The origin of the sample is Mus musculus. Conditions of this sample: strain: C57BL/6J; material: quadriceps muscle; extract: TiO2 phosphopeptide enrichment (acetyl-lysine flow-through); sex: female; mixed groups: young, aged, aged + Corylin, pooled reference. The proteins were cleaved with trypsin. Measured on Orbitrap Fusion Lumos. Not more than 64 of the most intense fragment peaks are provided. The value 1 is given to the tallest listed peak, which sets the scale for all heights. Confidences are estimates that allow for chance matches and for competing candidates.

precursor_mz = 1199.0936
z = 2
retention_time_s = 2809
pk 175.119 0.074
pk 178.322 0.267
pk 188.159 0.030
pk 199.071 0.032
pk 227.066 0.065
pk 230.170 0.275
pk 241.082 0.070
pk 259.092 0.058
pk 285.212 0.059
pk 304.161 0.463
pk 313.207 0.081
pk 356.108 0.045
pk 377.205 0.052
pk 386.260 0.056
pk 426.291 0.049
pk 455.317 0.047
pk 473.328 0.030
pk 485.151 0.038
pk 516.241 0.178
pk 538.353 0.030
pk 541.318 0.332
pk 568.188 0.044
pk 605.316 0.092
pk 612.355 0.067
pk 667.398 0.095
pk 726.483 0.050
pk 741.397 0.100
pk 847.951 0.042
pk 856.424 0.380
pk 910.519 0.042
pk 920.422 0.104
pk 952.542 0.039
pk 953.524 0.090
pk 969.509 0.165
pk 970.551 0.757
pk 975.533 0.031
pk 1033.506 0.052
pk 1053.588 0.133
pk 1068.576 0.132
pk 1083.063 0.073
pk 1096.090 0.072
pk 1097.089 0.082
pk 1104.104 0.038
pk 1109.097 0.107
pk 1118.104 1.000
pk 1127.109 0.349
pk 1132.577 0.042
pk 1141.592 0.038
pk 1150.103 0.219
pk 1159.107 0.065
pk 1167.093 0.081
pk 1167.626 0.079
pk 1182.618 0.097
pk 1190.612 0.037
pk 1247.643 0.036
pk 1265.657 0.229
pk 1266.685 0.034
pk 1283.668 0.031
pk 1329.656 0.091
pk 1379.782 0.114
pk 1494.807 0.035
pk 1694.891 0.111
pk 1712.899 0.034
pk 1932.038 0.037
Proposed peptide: [TMT6plex]-M[Oxidation]LDAEDIVNT[Phospho]PK[TMT6plex]PDER (confidence 0.99)
Mods: a TMT 6/10/11-plex tag on the N-terminus, oxidation on M1, phosphorylation on T10 and a TMT 6/10/11-plex tag on K12; Mass error: +1.1 ppm; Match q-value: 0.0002; From protein: Alpha-actinin-2 (Actn2, Q9JI91); Protein positions: 228-243; Protein's organism: Mus musculus
Assignments:
175.119  y1
230.170  whole tag
304.161  y2
377.205  b1
426.291  b2-CH4SO
516.241  y4
541.318  b3-CH4SO
605.316  b3
612.355  b4-CH4SO
667.398  internal PK[TMT6plex]PD
741.397  b5-CH4SO
847.951  y13-H3PO4++
856.424  b6-CH4SO
920.422  b6
952.542  y6-H2O
953.524  y6-NH3
969.509  b7-CH4SO
970.551  y6
1033.506  b7
1053.588  y7-H3PO4
1068.576  b8-CH4SO
1132.577  b8
1150.103  p-H3PO4++
1167.093  p-CH4SO++
1167.626  y8-H3PO4
1182.618  b9-CH4SO
1329.656  b10-H3PO4
1379.782  y10-H3PO4
1494.807  y11-H3PO4
1694.891  y13-H3PO4